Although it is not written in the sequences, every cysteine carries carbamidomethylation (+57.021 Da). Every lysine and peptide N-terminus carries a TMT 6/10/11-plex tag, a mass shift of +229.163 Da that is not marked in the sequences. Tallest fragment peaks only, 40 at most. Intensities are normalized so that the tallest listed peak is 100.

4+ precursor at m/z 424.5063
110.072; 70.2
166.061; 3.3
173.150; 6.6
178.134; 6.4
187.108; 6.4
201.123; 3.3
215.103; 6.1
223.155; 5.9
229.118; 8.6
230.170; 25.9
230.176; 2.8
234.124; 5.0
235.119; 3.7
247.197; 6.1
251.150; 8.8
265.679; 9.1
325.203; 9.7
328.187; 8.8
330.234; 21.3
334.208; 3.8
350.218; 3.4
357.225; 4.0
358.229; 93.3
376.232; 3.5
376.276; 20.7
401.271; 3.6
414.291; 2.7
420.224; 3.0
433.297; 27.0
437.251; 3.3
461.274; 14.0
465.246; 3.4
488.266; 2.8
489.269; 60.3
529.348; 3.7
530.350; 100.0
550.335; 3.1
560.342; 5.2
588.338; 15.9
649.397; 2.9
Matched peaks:
- 376.276: y1
- 433.297: y2
- 530.350: y3
- 265.679: y3(2+)
- 334.208: y4(2+)
- 358.229: b1
- 489.269: b2
- 588.338: b3
- 649.397: y4-H2O
- 330.234: a1
- 461.274: a2
- 560.342: a3
- 187.108: DV-CO internal
- 201.123: ID-CO internal
- 215.103: DV internal
- 223.155: LH-CO internal
- 229.118: ID internal
- 235.119: HP internal
- 251.150: LH internal
- 328.187: VID internal
- 350.218: VLH internal
- 465.246: DVLH internal
- 110.072: imm(H)
- 230.170: whole tag
Sequences that fit:
  QMVIDVLHPGK, 99%
Modifications: only the fixed ones; Chemical formula: C71[13C]8H133N17[15N]2O19S; Cleavages seen: 7 of 10; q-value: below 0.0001; From protein: Small ribosomal subunit protein eS24 (RPS24, P62847); Position in protein: 22-32; Residues whose order the peaks leave open: I4-L7

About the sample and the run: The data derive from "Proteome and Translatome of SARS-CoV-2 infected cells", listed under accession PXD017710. The analysed material came from Homo sapiens. Recorded for this sample: run type: fraction series; material: cells; fraction: 6. The sample was digested using trypsin. The peptide ions were fragmented by HCD; the mass spectrometer was Q Exactive HF.